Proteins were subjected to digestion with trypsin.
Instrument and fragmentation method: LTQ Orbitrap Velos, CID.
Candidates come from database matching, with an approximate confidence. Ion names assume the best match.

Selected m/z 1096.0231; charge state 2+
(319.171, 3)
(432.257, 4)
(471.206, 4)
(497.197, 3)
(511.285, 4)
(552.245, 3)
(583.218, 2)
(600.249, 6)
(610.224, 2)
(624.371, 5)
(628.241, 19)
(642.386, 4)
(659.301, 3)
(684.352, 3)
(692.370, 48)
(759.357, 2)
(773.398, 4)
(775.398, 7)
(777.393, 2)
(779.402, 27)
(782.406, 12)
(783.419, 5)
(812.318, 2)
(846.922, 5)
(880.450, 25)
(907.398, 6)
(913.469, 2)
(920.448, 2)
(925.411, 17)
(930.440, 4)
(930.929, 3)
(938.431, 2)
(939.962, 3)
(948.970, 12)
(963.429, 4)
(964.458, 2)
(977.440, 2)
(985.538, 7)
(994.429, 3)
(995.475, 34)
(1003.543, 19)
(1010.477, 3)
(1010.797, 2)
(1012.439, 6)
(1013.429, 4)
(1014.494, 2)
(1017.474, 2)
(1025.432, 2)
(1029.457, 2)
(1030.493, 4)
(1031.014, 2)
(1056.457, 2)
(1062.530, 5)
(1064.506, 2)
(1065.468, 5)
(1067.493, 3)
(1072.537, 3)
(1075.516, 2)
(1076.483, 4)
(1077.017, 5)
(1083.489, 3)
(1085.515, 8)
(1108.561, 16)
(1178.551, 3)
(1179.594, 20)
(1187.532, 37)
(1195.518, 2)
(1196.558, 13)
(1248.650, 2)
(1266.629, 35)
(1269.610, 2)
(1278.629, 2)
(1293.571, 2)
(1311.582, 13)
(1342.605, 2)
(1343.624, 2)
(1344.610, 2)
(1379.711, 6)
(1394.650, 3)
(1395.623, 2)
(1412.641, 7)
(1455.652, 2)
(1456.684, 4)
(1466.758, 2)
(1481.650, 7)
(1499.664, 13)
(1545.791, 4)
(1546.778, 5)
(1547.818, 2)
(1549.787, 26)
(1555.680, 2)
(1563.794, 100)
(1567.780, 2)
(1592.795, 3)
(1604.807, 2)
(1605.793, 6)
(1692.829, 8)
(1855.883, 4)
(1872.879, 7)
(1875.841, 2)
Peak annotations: y3+ +SGR (319.171); y4+ +I (432.257); y6+ +PY (692.370); y7+ +S (779.402); y8+ +T (880.450); y9+ +D (995.475); y10+ +L (1108.561); y11+ +A (1179.594); y12+ +S (1266.629); y13+ +L (1379.711); y14+ +S (1466.758); y15+ +P (1563.794); y15++ (782.406); y16+ +E (1692.829); y16++ (846.922); y17++ +F (920.448); y18++ +G (948.970); y19++ +M (1014.494); b5+ (628.241); b7+ +PS (812.318); b8+ +L (925.411); b9+ +S (1012.439); b10+ +A (1083.489); b11+ +L (1196.558); b12+ +D (1311.582); b13+ +T (1412.641); b14+ +S (1499.664); b17+ +PYI (1872.879); y15-H2O+ (1545.791); y15-NH3+ (1546.778); y15-H2O++ (773.398); y18-H2O++ (939.962); b5-H2O+ (610.224); b8-H2O+ (907.398); b9-H2O+ (994.429); b10-H2O+ (1065.468); b11-H2O+ (1178.551); b12-H2O+ (1293.571); b14-H2O+ (1481.650); a5+ (600.249)
Matches:
* YMGFEPSLSALDTSPYISGR	99%
Elemental formula: C98H147N23O32S; Theoretical neutral mass: 2190.0303 Da; Error: +0.6 ppm; Explained intensity: 66%; Backbone bonds with an ion: 16 of 19; Observed mass: 2190.032 Da